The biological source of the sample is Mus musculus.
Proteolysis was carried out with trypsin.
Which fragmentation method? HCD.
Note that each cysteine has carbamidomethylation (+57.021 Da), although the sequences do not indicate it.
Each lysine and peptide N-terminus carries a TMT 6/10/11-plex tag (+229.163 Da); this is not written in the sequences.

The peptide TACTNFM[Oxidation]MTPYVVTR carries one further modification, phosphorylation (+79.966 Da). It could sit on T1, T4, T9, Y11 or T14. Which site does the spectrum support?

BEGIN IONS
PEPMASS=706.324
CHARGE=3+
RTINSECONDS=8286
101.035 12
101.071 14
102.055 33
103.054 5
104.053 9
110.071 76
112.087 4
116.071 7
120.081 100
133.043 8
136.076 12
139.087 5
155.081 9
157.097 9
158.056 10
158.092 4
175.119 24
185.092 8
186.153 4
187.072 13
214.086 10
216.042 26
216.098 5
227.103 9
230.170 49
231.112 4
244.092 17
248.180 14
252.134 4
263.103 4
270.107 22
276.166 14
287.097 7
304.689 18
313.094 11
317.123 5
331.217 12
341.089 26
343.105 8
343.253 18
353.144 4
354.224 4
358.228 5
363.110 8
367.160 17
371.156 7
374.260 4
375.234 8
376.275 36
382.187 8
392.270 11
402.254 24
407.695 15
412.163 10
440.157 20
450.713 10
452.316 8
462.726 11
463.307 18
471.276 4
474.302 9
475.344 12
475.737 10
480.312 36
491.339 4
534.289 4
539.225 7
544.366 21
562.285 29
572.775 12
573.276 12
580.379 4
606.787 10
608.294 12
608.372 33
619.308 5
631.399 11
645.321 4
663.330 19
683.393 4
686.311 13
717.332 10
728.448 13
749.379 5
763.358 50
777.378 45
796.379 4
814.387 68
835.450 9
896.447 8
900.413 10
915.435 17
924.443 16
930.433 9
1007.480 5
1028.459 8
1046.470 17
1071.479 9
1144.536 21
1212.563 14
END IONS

The site is Y11: TACTNFM[Oxidation]MTPY[Phospho]VVTR. y6^2 at 407.695, y5 at 717.332 and y6 at 814.387 can be matched with the modification on Y11, but not with it on T9. Fits Y11, not T14: y2 at 276.166, y3 at 375.234 and y4 at 474.302. Supporting ion data: b4 at 663.330, b5 at 777.378 and y6 at 814.387. Fit: Y11, not T4.

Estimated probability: 99%
Assignments:
175.119,y1
276.166,y2
375.234,y3
474.302,y4
717.332,y5
814.387,y6
407.695,y6^2
915.435,y7
1046.470,y8
331.217,b1
402.254,b2
562.285,b3
663.330,b4
777.378,b5
924.443,b6
1071.479,b7
158.092,y1-NH3
796.379,y6-H2O
1028.459,y8-H2O
645.321,b4-H2O
1007.480,b7-CH4SO
374.260,a2
534.289,a3
749.379,a5
896.447,a6
440.157,int. PY[Phospho]V
539.225,int. PY[Phospho]VV
104.053,immonium M
112.087,immonium R-NH3
120.081,immonium F
133.043,immonium C(cam)
136.076,immonium Y
216.042,immonium Y(ph)
230.170,whole tag